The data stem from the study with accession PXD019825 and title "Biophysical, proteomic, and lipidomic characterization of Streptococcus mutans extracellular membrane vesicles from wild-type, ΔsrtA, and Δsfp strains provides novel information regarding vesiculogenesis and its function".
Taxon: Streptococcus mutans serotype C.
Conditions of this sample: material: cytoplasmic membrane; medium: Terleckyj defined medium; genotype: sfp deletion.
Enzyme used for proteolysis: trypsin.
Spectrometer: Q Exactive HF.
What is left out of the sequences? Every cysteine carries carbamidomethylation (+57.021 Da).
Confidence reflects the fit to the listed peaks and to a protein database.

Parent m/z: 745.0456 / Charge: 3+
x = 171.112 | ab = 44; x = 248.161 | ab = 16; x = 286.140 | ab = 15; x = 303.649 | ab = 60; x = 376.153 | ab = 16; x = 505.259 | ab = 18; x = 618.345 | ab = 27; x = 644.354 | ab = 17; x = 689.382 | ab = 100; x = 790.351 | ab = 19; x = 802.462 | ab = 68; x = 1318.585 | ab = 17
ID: AVLDTLM[Oxidation]EQDADILAIQETK
Estimated probability: 90%
Runners-up: -
Elemental formula: C95H161N23O36S
Share of listed intensity explained: 70%
Cleavages seen: 7 of 19
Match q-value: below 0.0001
Peak assignments:
x = 171.112 | ab = 44 | label = b2; x = 248.161 | ab = 16 | label = y2; x = 286.140 | ab = 15 | label = ?; x = 303.649 | ab = 60 | label = ?; x = 376.153 | ab = 16 | label = ?; x = 505.259 | ab = 18 | label = y4; x = 618.345 | ab = 27 | label = y5; x = 644.354 | ab = 17 | label = ?; x = 689.382 | ab = 100 | label = y6; x = 790.351 | ab = 19 | label = ?; x = 802.462 | ab = 68 | label = y7; x = 1318.585 | ab = 17 | label = b12